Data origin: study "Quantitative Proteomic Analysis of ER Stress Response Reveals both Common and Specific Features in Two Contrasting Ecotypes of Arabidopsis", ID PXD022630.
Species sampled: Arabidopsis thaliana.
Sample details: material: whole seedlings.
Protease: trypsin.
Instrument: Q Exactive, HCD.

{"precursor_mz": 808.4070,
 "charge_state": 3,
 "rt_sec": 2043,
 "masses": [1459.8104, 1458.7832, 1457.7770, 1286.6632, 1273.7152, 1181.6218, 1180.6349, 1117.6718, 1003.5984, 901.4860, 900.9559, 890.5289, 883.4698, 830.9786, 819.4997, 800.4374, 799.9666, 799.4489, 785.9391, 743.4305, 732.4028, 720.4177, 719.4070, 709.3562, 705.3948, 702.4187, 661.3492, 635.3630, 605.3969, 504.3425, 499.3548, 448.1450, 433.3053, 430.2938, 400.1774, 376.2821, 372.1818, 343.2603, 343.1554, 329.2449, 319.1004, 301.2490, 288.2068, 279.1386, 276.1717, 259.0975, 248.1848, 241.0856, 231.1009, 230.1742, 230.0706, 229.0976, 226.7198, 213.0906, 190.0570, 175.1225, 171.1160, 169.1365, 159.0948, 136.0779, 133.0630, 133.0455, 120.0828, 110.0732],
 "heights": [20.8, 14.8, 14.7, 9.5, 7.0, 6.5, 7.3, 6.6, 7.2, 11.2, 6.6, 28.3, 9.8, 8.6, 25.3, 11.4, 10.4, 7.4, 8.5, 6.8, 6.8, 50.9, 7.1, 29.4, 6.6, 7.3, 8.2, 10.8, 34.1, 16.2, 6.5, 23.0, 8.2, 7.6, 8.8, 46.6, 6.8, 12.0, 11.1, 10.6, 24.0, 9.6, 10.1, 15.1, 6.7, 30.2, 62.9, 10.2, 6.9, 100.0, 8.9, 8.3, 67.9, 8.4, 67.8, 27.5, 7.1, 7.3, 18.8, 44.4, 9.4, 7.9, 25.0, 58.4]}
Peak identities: 376.2821 [y1 +K[TMT6plex]]; 504.3425 [y2 +Q]; 605.3969 [y3 +T]; 720.4177 [y4 +D]; 819.4997 [y5 +V]; 890.5289 [y6 +A]; 1003.5984 [y7 +L]; 1117.6718 [y8 +N]; 190.0570 [b1 +[Acetyl]-M[Oxidation]]; 319.1004 [b2 +E]; 448.1450 [b3 +E]; 702.4187 [y4-H2O]; 1458.7832 [y11-H2O]; 372.1818 [int EEI]; 230.1742 [cleaved tag]; 1459.8104 [y11-H2O isotope]
Match: [Acetyl]-M[Oxidation]EEITEGVNNMNLAVDTQK[TMT6plex]
Estimated confidence: 99%
Modifications: acetylation on the N-terminus, oxidation on M1 and a TMT 6/10/11-plex tag on K19; Monoisotopic mass: 2422.1559 Da; Precursor mass error: +17.8 ppm; Explained intensity: 40%; Source protein: Alba DNA/RNA-binding protein (IRP5, Q9LP53); Location: 1-19; Residues whose order the peaks leave open: I4-M11